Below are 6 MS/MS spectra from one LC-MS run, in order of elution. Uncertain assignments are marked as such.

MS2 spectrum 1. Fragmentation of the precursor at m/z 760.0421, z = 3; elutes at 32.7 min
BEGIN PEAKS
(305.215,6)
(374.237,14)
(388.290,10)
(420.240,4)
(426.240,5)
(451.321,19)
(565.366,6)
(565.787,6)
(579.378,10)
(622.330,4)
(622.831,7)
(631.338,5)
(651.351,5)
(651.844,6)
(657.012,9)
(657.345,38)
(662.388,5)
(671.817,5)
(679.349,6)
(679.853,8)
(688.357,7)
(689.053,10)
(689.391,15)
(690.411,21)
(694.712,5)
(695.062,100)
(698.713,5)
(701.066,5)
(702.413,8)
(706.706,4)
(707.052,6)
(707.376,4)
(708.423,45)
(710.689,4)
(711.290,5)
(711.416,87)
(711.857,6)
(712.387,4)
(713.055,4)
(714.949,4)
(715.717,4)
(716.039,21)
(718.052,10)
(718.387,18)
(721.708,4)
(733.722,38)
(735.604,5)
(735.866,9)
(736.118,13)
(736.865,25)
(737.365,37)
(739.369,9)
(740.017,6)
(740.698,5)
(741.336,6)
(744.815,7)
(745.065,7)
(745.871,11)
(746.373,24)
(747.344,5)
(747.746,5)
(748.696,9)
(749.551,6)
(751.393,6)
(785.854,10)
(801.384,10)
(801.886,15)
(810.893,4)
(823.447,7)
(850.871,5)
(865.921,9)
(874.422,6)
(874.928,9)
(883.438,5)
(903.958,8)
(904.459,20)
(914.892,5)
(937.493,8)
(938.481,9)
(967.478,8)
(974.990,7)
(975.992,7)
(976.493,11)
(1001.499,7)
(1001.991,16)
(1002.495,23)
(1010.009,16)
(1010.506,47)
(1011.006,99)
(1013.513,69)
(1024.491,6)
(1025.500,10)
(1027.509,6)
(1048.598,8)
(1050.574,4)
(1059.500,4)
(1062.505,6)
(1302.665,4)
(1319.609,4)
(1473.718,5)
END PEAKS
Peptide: [TMTpro]-S[Phospho]YGREHNINDEQK[TMTpro]
Certainty: 0.90
PTMs: a TMTpro tag on the N-terminus, phosphorylation on S1 and a TMTpro tag on K13; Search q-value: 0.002; Species: Plasmodium falciparum; Observed mass: 2277.104 Da
Peak identities: 708.42 -> y(3)+, 737.37 -> b(10)-H3PO4++ 13C, 736.87 -> b(10)-H3PO4++, 690.41 -> y(3)-H2O+, 451.32 -> y(1)+, 801.89 -> b(11)-H3PO4++ 13C, 579.38 -> y(2)+, 785.85 -> b(10)++, 801.38 -> b(11)-H3PO4++, 903.96 -> y(12)++, 679.85 -> b(9)-H3PO4++ 13C, 937.49 -> y(5)+, 823.45 -> y(4)+, 679.35 -> b(9)-H3PO4++, 565.79 -> b(7)-H3PO4++, 305.22 -> tag ion, 1050.57 -> y(6)+, 622.33 -> b(8)-H3PO4++

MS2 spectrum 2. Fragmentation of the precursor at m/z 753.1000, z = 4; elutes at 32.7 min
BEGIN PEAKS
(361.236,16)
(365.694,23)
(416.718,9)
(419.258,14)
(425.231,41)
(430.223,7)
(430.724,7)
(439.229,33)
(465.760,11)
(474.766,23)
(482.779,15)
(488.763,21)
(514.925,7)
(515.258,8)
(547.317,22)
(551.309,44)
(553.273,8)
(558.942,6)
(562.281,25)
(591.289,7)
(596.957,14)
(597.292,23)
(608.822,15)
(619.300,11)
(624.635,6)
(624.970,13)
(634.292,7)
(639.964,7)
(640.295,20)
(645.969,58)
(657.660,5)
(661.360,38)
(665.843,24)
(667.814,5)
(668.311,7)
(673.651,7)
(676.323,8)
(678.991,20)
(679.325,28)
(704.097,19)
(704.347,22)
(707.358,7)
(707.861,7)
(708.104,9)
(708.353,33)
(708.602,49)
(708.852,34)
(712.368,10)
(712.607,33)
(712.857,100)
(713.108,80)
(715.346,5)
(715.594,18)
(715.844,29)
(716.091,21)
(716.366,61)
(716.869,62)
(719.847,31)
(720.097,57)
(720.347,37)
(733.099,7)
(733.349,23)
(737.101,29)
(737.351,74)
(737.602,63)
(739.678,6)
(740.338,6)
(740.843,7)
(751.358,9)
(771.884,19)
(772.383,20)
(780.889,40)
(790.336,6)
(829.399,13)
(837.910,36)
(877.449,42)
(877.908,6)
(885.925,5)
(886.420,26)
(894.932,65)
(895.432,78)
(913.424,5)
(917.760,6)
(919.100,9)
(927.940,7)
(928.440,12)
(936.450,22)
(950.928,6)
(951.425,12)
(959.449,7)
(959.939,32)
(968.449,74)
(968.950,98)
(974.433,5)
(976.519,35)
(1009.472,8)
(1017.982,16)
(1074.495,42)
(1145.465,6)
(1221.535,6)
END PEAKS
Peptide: [TMTpro]-NQNS[Phospho]FVM[Oxidation]NNETNDHNENRK[TMTpro]
Certainty: 0.99
PTMs: a TMTpro tag on the N-terminus, phosphorylation on S4, oxidation on M7 and a TMTpro tag on K19; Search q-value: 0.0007; Species: Plasmodium falciparum; Observed mass: 3008.371 Da
Peak identities: 968.95 -> y(13)++ 13C, 895.43 -> y(12)++ 13C, 968.45 -> y(13)++, 737.35 -> precursor-CH4SO++++ 13C, 894.93 -> y(12)++, 737.60 -> precursor-CH4SO++++ 13C2, 716.87 -> y(9)++ 13C, 716.37 -> y(9)++, 645.97 -> y(13)+++, 551.31 -> y(6)++, 1074.50 -> b(6)+, 877.45 -> b(5)-H3PO4+, 780.89 -> y(10)++, 661.36 -> b(3)+, 837.91 -> y(11)++, 976.52 -> b(6)-H3PO4+, 959.94 -> y(13)-NH3++, 737.10 -> precursor-CH4SO++++, 679.33 -> y(14)+++ 13C, 886.42 -> y(12)-NH3++, 665.84 -> y(8)++, 597.29 -> y(12)+++ 13C, 547.32 -> b(2)+, 936.45 -> y(13)-CH4SO++, 678.99 -> y(14)+++, 772.38 -> y(10)-NH3++, 771.88 -> y(10)-H2O++, 361.24 -> y(3)++, 1017.98 -> y(14)++, 608.82 -> y(7)++, 482.78 -> y(5)++, 419.26 -> b(1)+, 596.96 -> y(12)+++, 829.40 -> y(11)-NH3++, 1009.47 -> y(14)-NH3++, 707.86 -> y(9)-NH3++, 707.36 -> y(9)-H2O++, 959.45 -> y(13)-H2O++, 1221.54 -> b(7)+, 558.94 -> y(11)+++, 974.43 -> b(14)-H3PO4++, 885.93 -> y(12)-H2O++

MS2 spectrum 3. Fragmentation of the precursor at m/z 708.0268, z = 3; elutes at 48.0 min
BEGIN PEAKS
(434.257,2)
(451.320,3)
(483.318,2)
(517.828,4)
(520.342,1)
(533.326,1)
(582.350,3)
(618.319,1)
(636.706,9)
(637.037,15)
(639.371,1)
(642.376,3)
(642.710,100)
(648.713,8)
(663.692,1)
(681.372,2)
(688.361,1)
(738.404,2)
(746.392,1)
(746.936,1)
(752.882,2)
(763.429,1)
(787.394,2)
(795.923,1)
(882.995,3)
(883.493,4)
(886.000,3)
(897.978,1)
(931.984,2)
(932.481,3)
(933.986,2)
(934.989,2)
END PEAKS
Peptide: [TMTpro]-EVK[TMTpro]S[Phospho]ENES[Phospho]K[TMTpro]
Certainty: 0.90
PTMs: a TMTpro tag on the N-terminus, a TMTpro tag on K3, phosphorylation on S4, phosphorylation on S8 and a TMTpro tag on K9; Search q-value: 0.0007; Species: Plasmodium falciparum; Observed mass: 2121.059 Da
Peak identities: 517.83 -> b(4)-H3PO4++, 451.32 -> y(1)+, 582.35 -> b(5)-H3PO4++, 752.88 -> b(7)++, 483.32 -> b(3)++, 787.39 -> b(8)-H3PO4++, 434.26 -> b(1)+, 795.92 -> y(8)-H3PO4++, 618.32 -> y(2)+, 639.37 -> b(6)-H3PO4++, 520.34 -> y(2)-H3PO4+, 688.36 -> b(6)++, 533.33 -> b(2)+, 763.43 -> y(4)-H3PO4+, 746.39 -> y(7)-H3PO4++

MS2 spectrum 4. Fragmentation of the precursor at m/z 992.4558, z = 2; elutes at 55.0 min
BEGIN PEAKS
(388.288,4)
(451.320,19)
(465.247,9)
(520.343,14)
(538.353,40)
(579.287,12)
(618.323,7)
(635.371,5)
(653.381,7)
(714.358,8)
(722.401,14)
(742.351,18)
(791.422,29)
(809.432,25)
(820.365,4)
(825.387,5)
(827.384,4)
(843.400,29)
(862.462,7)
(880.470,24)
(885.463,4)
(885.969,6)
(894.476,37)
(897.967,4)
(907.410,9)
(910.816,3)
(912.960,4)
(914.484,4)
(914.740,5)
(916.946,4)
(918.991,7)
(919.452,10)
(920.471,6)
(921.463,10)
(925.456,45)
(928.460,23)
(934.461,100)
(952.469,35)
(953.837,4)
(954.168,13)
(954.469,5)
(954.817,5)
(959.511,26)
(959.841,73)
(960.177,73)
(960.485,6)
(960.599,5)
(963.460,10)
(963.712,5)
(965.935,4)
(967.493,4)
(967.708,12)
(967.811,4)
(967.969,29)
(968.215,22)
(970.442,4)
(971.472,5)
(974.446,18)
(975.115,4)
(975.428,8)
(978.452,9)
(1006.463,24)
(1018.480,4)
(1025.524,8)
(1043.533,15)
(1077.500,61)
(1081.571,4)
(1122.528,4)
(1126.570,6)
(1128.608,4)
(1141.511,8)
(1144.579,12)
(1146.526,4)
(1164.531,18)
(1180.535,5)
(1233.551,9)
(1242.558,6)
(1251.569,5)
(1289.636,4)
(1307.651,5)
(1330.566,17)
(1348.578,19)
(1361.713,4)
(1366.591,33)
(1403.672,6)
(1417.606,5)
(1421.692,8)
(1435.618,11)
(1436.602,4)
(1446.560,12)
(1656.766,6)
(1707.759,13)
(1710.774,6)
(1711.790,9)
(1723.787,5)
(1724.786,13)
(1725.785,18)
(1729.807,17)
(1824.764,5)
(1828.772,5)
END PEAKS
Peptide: [TMTpro]-C[Carbamidomethyl]NYTYASS[Phospho]DSK[TMTpro]
Certainty: 0.60
Lower-ranked matches: [TMTpro]-C[Carbamidomethyl]NYTYASSDS[Phospho]K[TMTpro] - 0.35
These differ only in where the modification sits.
Species: Plasmodium falciparum; Observed mass: 1982.897 Da
Peak identities (first sequence): 1077.50 -> b(6)+, 538.35 -> y(2)+, 843.40 -> b(4)+, 809.43 -> y(5)-H3PO4+, 880.47 -> y(6)-H3PO4+, 1006.46 -> b(5)+, 1348.58 -> b(9)-H3PO4+, 451.32 -> y(1)+, 1164.53 -> b(7)+, 742.35 -> b(3)+, 1043.53 -> y(7)-H3PO4+, 520.34 -> y(2)-H2O+, 722.40 -> y(4)-H3PO4+, 579.29 -> b(2)+, 1144.58 -> y(8)-H3PO4+, 1446.56 -> b(9)+, 1435.62 -> b(10)-H3PO4+, 465.25 -> b(1)+, 907.41 -> y(5)+, 978.45 -> y(6)+, 1233.55 -> b(8)-H3PO4+, 1421.69 -> y(10)-H3PO4+, 1141.51 -> y(7)+, 714.36 -> a(3)+, 653.38 -> y(3)+, 1242.56 -> y(8)+, 825.39 -> b(4)-H2O+, 635.37 -> y(3)-H2O+, 1307.65 -> y(9)-H3PO4+, 1146.53 -> b(7)-H2O+

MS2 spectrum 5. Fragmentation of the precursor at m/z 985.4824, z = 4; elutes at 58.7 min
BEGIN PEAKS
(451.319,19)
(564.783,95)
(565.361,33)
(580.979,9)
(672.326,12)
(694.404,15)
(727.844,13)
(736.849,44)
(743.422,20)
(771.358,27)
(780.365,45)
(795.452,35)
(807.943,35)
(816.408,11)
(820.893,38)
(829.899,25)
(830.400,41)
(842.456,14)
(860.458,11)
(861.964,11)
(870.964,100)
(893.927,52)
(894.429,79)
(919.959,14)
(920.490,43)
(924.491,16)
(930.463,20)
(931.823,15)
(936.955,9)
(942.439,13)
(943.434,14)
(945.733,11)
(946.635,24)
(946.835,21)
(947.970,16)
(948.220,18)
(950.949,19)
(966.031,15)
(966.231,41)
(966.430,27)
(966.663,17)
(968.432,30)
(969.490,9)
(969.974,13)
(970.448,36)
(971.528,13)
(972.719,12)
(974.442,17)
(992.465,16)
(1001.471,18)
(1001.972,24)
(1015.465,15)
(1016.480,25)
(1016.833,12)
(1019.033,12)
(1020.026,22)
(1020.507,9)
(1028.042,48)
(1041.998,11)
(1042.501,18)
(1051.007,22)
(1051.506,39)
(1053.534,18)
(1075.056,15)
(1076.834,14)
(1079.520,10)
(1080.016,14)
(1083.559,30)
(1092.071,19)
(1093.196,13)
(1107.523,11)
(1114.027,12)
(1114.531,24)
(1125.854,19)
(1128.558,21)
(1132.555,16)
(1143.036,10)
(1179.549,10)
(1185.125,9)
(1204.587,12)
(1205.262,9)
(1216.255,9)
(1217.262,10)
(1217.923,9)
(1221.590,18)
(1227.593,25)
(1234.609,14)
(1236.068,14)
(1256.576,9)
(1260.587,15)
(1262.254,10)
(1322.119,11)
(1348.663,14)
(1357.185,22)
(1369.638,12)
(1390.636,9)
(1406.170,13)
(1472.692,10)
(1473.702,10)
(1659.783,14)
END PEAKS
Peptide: [TMTpro]-RNTSSYDNTESVQNTVGS[Phospho]EK[TMTpro]EETENK[TMTpro]
Certainty: 0.99
PTMs: a TMTpro tag on the N-terminus, phosphorylation on S18, a TMTpro tag on K20 and a TMTpro tag on K26; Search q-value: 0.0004; Species: Plasmodium falciparum; Observed mass: 3937.900 Da
Peak identities: 870.96 -> y(10)-H3PO4++, 564.78 -> b(7)++, 894.43 -> b(13)++ 13C, 893.93 -> b(13)++, 1028.04 -> y(13)-H3PO4++, 780.37 -> b(11)++, 736.85 -> b(10)++, 920.49 -> y(11)-H3PO4++, 830.40 -> b(12)++ 13C, 1051.51 -> b(16)++ 13C, 820.89 -> b(12)-H2O++, 795.45 -> y(4)+, 807.94 -> y(8)++, 565.36 -> y(2)+, 771.36 -> b(11)-H2O++, 829.90 -> b(12)++, 1114.53 -> b(18)-H3PO4++ 13C, 1001.97 -> b(15)++ 13C, 1357.19 -> y(19)-H3PO4++, 1051.01 -> b(16)++, 1128.56 -> b(7)+, 743.42 -> y(7)++, 950.95 -> b(14)++, 1092.07 -> y(14)-H3PO4++, 451.32 -> y(1)+, 1053.53 -> y(6)+, 1042.50 -> b(16)-NH3++, 1001.47 -> b(15)++, 924.49 -> y(5)+, 1132.56 -> y(14)-NH3++, 992.47 -> b(15)-H2O++, 694.40 -> y(3)+, 1080.02 -> b(17)++ 13C, 842.46 -> y(9)-H3PO4++, 919.96 -> y(10)++, 942.44 -> b(14)-NH3++, 727.84 -> b(10)-H2O++, 1406.17 -> y(19)++, 672.33 -> b(9)++, 1114.03 -> b(18)-H3PO4++, 1042.00 -> b(16)-H2O++, 1473.70 -> b(10)+ 13C, 1079.52 -> b(17)++, 1472.69 -> b(10)+, 969.49 -> y(11)++, 1185.13 -> y(16)-H3PO4++

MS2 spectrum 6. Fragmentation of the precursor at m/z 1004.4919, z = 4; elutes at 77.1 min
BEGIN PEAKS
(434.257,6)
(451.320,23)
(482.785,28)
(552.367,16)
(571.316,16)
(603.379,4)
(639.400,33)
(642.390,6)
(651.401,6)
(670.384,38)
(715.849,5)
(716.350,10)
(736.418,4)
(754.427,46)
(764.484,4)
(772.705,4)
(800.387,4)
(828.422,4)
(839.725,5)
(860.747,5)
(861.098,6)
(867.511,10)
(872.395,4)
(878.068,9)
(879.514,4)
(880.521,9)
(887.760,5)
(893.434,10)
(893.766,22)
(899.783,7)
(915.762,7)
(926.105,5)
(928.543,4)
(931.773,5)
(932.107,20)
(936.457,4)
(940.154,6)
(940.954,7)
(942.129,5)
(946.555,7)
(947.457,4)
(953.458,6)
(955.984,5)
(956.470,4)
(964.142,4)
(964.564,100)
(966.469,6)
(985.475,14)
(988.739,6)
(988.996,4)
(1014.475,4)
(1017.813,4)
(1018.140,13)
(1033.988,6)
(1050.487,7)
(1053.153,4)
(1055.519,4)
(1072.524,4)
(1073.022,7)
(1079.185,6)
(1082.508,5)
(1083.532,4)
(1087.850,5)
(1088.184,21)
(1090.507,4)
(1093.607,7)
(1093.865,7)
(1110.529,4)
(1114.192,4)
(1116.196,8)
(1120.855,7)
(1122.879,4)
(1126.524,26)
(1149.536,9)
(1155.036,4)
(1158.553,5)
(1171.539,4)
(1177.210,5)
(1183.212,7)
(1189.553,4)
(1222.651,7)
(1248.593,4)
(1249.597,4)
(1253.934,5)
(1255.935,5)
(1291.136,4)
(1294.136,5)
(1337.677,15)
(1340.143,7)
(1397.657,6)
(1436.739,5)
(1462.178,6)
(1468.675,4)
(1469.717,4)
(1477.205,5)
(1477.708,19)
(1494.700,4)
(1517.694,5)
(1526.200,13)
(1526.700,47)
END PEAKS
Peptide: [TMTpro]-EHVPLS[Phospho]SNM[Oxidation]DSNK[TMTpro]GNTYVDEEPIDSTK[TMTpro]
Certainty: 0.35
Lower-ranked matches: [TMTpro]-EHVPLSSNM[Oxidation]DS[Phospho]NK[TMTpro]GNTYVDEEPIDSTK[TMTpro] - 0.30; [TMTpro]-EHVPLSS[Phospho]NM[Oxidation]DSNK[TMTpro]GNTYVDEEPIDSTK[TMTpro] - 0.25; [TMTpro]-EHVPLSSNM[Oxidation]DSNK[TMTpro]GNT[Phospho]YVDEEPIDSTK[TMTpro] - 0.05
These differ only in where the modification sits.
Species: Plasmodium falciparum; Observed mass: 4013.938 Da
Peak identities (first sequence): 964.56 -> y(6)+, 1526.70 -> b(21)++ 13C, 754.43 -> y(4)+, 670.38 -> b(3)+, 639.40 -> y(3)+, 482.79 -> y(6)++, 451.32 -> y(1)+, 893.77 -> b(18)+++ 13C, 552.37 -> y(2)+, 571.32 -> b(2)+, 1337.68 -> y(9)+, 1526.20 -> b(21)++, 867.51 -> y(5)+, 893.43 -> b(18)+++, 1149.54 -> b(15)-NH3++, 880.52 -> b(5)+, 1093.61 -> y(7)+, 1222.65 -> y(8)+, 1073.02 -> b(13)++ 13C, 946.56 -> y(6)-H2O+, 642.39 -> a(3)+, 434.26 -> b(1)+, 1517.69 -> b(21)-NH3++, 1477.21 -> b(21)-H3PO4++, 1087.85 -> b(23)+++, 1436.74 -> y(10)+, 931.77 -> b(19)+++, 1249.60 -> b(8)+ 13C, 936.46 -> y(14)++, 736.42 -> y(4)-H2O+, 1072.52 -> b(13)++, 1248.59 -> b(8)+

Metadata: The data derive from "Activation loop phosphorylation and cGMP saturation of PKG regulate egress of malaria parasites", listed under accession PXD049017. Biological source: Plasmodium falciparum 3D7. Saponin-lysed schizonts, urea extraction, LysC/trypsin digestion, TMTpro 18-plex labelling, SMOAC (TiO2 and Fe-NTA) phosphopeptide enrichment, high-pH reversed-phase fractionation; nanoLC on 50 cm EASY-Spray column, Orbitrap DDA with HCD MS2 and SPS MS3. The protein sample was treated with trypsin for digestion. Acquisition details: instrument Orbitrap Eclipse, fragmentation CID.